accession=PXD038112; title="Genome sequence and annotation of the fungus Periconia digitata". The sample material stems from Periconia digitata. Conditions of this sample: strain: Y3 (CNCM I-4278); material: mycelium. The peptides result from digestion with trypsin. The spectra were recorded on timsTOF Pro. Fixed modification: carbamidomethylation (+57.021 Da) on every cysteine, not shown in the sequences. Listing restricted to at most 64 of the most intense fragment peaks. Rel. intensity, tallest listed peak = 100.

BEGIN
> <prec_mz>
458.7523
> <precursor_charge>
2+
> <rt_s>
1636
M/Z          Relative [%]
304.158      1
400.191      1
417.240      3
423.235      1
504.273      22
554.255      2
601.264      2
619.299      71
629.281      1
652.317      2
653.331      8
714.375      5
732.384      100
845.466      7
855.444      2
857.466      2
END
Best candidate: ALLDSLER (0.99)
Molecular formula: C39H69N11O14
Precursor error: -13.6 ppm
From protein: PX domain-containing protein (PDIGIT_LOCUS7442, A0A9W4XMY0)
Protein positions: 446-453
Taxon: Periconia digitata
Measured neutral mass: 915.490 Da
Stretches of unproven order: E7-R8
Annotation: 304.16 -> y2; 417.24 -> y3; 423.24 -> y7²⁺; 504.27 -> y4; 619.30 -> y5; 714.38 -> y6-H2O; 732.38 -> y6; 845.47 -> y7